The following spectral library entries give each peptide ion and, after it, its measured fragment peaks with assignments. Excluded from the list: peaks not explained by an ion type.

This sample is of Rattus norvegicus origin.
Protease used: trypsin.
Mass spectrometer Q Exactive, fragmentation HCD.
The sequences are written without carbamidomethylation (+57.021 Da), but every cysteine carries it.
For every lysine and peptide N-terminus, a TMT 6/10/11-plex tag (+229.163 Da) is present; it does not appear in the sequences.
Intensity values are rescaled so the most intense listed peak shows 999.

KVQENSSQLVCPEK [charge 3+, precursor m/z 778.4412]
[230.170] 740 "whole tag"
[376.276] 547 "y1"
[472.301] 141 "b4²⁺"
[505.318] 80 "y2"
[529.322] 131 "b5²⁺"
[572.838] 160 "b6²⁺"
[602.367] 999 "y3"
[616.357] 342 "b7²⁺"
[671.383] 300 "b8-H2O²⁺"
[671.870] 193 "b8-NH3²⁺"
[680.382] 959 "b8²⁺"
[736.927] 269 "b9²⁺"
[737.428] 311 "b9²⁺ 13C"
[762.403] 651 "y4"
[861.467] 132 "y5"
Match confidence: 99%

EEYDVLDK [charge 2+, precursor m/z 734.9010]
[102.055] 14 "imm. E"
[136.076] 49 "imm. Y"
[230.170] 999 "whole tag"
[331.217] 133 "a1"
[359.213] 283 "b1"
[359.248] 15 "y1-NH3"
[376.275] 880 "y1"
[460.259] 136 "a2"
[488.255] 313 "b2"
[491.302] 215 "y2"
[604.387] 223 "y3"
[623.322] 68 "a3"
[651.317] 95 "b3"
[703.456] 315 "y4"
[725.894] 72 "p-H2O²⁺"
[748.334] 21 "b4-H2O"
[766.344] 861 "b4"
[818.479] 106 "y5"
[837.420] 29 "a5"
[865.412] 260 "b5"
[978.499] 177 "b6"
[981.540] 98 "y6"
[1093.524] 406 "b7"
[1110.587] 88 "y7"
Match confidence: 99%

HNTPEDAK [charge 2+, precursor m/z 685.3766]
[110.071] 20 "imm. H"
[230.170] 999 "whole tag"
[339.234] 208 "a1"
[367.229] 406 "b1"
[376.275] 207 "y1"
[447.312] 772 "y2"
[453.277] 70 "a2"
[481.271] 329 "b2"
[554.325] 167 "a3"
[562.339] 136 "y3"
[564.310] 27 "b3-H2O"
[582.319] 291 "b3"
[676.369] 104 "p-H2O²⁺"
[691.381] 41 "y4"
[770.425] 26 "y5-H2O"
[788.434] 558 "y5"
[808.413] 78 "b5"
[889.482] 164 "y6"
[906.421] 19 "b6-NH3"
[923.440] 305 "b6"
[986.493] 69 "y7-NH3"
[994.479] 24 "b7"
[1003.525] 256 "y7"
Match confidence: 99%

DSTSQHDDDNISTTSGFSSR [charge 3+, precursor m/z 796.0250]
[110.071] 783 "imm. H"
[112.087] 26 "imm. R-NH3"
[175.119] 65 "y1"
[230.169] 151 "whole tag"
[253.093] 74 "internal HD"
[332.157] 42 "y3-NH3"
[368.121] 45 "internal HDD"
[434.705] 68 "b6-NH3²⁺"
[443.217] 174 "b6²⁺"
[483.147] 74 "internal HDDD"
[500.729] 300 "b7²⁺"
[533.277] 157 "b3"
[549.731] 48 "b8-NH3²⁺"
[558.243] 190 "b8²⁺"
[602.298] 67 "b4-H2O"
[606.749] 83 "b9-H2O²⁺"
[615.755] 450 "b9²⁺"
[620.308] 304 "b4"
[640.304] 138 "y6"
[663.770] 71 "b10-H2O²⁺"
[672.778] 237 "b10²⁺"
[720.374] 251 "a5"
[730.357] 57 "b5-H2O"
[741.354] 189 "y7"
[748.367] 741 "b5"
[842.398] 213 "y8"
[911.421] 48 "y9-H2O"
[929.430] 999 "y9"
[1042.513] 198 "y10"
[1156.558] 79 "y11"
[1271.584] 67 "y12"
[1386.622] 67 "y13"
[1483.628] 43 "y14-H2O"
Match confidence: 99%

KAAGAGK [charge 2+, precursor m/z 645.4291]
[230.170] 999 "whole tag"
[376.276] 126 "y1"
[433.297] 705 "y2"
[559.431] 68 "a1"
[561.356] 117 "y4"
[587.428] 196 "b1"
[632.393] 53 "y5"
[636.420] 56 "p-H2O²⁺"
[658.463] 65 "b2"
[703.430] 190 "y6"
[729.498] 72 "b3"
[786.523] 25 "b4"
[857.550] 43 "b5"
[914.574] 18 "b6"
Match confidence: 99%

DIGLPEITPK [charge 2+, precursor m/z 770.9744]
[227.102] 102 "internal PE"
[230.170] 323 "whole tag"
[340.186] 52 "internal LPE"
[345.197] 388 "b1"
[376.275] 231 "y1"
[430.286] 101 "a2"
[441.234] 34 "internal PEIT"
[458.280] 157 "b2"
[473.327] 999 "y2"
[515.302] 669 "b3"
[574.372] 235 "y3"
[600.390] 401 "a4"
[628.385] 595 "b4"
[687.462] 115 "y4"
[761.959] 40 "p-H2O²⁺"
[854.482] 242 "b6"
[913.553] 496 "y6"
[939.568] 38 "a7"
[967.569] 126 "b7"
[1068.612] 118 "b8"
[1083.655] 31 "y8"
Match confidence: 99%